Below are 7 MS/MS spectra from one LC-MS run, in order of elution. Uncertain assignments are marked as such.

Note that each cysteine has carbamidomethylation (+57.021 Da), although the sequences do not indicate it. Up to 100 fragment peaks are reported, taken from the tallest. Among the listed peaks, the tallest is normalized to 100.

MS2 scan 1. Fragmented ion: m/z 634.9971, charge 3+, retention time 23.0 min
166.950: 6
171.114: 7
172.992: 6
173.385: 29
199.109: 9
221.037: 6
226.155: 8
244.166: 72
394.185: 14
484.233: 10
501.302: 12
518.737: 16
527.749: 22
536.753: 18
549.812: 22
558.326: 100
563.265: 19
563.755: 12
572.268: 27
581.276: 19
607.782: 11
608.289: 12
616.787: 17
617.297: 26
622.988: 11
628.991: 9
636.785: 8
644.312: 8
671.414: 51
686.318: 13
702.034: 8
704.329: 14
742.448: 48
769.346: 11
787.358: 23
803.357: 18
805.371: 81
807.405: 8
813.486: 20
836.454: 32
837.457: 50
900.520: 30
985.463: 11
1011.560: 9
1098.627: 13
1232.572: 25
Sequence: KSNQ(deam)SASTPTSAALGSAVPK (50%); or KSN(deam)QSASTPTSAALGSAVPK (45%)
Annotated peaks (top candidate):
171.114  internal-LG
199.109  b2-NH3
226.155  y2-H2O
244.166  y2
394.185  b8-H2O++
501.302  y5
536.753  b11-H2O++
549.812  y12++
558.326  y6
572.268  b12-H2O++
581.276  b12++
607.782  b13-H2O++
608.289  b13-NH3++
616.787  b13++
617.297  b6
628.991  parent-H2O+++
671.414  y7
686.318  b7-H2O
704.329  b7
742.448  y8
787.358  b8-H2O
805.371  b8
813.486  y9
900.520  y10
985.463  b10-H2O
1098.627  y12
1232.572  b13

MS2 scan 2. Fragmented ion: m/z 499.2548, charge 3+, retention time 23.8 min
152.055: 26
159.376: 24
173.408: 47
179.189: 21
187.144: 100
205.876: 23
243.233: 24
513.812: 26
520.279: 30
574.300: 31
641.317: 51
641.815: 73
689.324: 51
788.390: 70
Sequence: TLDQHLVN(deam)AQEAR (85%); or TLDQHLVNAQ(deam)EAR (5%)
Annotated peaks (top candidate):
187.144  a2
574.300  y5
641.317  y11++
641.815  y11++ isotope
689.324  y6
788.390  y7

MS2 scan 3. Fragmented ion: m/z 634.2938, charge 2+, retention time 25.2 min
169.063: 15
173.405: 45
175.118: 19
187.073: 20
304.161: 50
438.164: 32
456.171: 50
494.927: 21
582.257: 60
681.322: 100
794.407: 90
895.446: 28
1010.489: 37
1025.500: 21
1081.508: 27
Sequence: Q(deam)GADTLVYDQ(deam)R (98%)
Annotated peaks:
169.063  b2-H2O
175.118  y1
187.073  b2
304.161  y2
456.171  b5-H2O
582.257  y4
681.322  y5
794.407  y6
895.446  y7
1010.489  y8
1081.508  y9

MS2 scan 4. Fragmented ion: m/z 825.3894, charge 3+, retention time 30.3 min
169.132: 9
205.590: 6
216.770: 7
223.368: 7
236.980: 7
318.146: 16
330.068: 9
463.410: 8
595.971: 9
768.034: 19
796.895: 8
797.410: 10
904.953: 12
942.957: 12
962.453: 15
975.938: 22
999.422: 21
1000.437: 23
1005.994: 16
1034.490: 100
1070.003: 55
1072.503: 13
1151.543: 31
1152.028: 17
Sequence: ATYAGSDSEAVVSYRPGDLAMGEK (90%)
Annotated peaks:
318.146  b3-H2O
768.034  y22+++
796.895  y15++
904.953  y17++
962.453  y18++
1005.994  y19++
1034.490  y20++
1070.003  y21++
1151.543  b12

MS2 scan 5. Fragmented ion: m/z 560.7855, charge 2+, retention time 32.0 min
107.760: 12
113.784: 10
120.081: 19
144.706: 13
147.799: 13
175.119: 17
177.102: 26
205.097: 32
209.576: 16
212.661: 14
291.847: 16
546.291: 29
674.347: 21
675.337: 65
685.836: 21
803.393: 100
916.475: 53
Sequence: GFIQ(deam)QEIER (55%); or GFIQQ(deam)EIER (40%)
Annotated peaks (top candidate):
120.081  imm F
175.119  y1
177.102  a2
205.097  b2
546.291  y4
674.347  y5
803.393  y6
916.475  y7

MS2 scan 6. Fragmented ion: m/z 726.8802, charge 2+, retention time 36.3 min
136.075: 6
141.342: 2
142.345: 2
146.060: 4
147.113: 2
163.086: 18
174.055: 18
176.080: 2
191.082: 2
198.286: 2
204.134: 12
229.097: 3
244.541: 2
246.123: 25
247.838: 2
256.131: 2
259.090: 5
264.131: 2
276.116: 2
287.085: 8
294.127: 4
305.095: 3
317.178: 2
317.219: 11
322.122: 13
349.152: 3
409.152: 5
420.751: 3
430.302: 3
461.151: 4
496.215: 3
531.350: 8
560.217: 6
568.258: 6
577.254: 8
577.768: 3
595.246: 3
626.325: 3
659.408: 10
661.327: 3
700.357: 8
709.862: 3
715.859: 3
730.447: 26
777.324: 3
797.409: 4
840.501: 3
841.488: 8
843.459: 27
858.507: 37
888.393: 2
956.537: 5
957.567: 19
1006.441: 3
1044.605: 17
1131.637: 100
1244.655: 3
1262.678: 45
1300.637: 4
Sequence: W(kyn)MSSVQAQTILGK (90%)
Annotated peaks:
147.113  y1
163.086  a1
204.134  y2
294.127  a2
317.219  y3
322.122  b2
409.152  b3
420.751  y8-H2O++
430.302  y4
531.350  y5
659.408  y6
730.447  y7
777.324  b7-NH3
840.501  y8-H2O
858.507  y8
957.567  y9
1044.605  y10
1131.637  y11
1262.678  y12

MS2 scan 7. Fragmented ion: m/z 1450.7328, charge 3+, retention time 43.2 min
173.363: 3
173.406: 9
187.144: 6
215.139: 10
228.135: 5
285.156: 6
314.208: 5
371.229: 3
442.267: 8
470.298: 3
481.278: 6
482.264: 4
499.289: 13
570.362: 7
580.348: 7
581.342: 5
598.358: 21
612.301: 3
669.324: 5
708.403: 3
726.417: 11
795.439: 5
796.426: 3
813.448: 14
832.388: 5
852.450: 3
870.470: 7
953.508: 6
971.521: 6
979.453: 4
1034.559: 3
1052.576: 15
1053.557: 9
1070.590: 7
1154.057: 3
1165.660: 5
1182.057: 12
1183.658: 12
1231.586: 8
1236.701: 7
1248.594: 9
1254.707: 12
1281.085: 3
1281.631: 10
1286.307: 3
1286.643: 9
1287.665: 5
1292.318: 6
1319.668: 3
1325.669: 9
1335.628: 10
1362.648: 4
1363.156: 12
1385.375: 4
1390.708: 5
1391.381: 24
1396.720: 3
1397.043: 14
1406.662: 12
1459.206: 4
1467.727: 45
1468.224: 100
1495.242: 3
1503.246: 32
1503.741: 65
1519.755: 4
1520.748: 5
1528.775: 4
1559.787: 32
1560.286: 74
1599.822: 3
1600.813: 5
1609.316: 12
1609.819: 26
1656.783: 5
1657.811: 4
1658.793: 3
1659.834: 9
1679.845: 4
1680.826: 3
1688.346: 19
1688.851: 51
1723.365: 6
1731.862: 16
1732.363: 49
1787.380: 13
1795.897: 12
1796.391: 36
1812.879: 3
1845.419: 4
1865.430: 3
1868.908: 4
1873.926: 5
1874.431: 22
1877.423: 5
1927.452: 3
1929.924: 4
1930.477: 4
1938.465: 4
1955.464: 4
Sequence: unknown

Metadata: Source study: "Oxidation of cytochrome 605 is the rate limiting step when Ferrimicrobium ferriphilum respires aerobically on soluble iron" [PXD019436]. Organism(s): Ferrimicrobium acidiphilum DSM 19497. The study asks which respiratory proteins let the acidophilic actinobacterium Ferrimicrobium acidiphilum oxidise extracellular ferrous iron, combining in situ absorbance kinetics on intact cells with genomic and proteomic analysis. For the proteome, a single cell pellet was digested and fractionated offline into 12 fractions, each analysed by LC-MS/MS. Experimental condition: strain: DSM 19497; material: cells. Proteins were proteolysed with trypsin. Fragmentation by HCD; spectra measured on Orbitrap Fusion.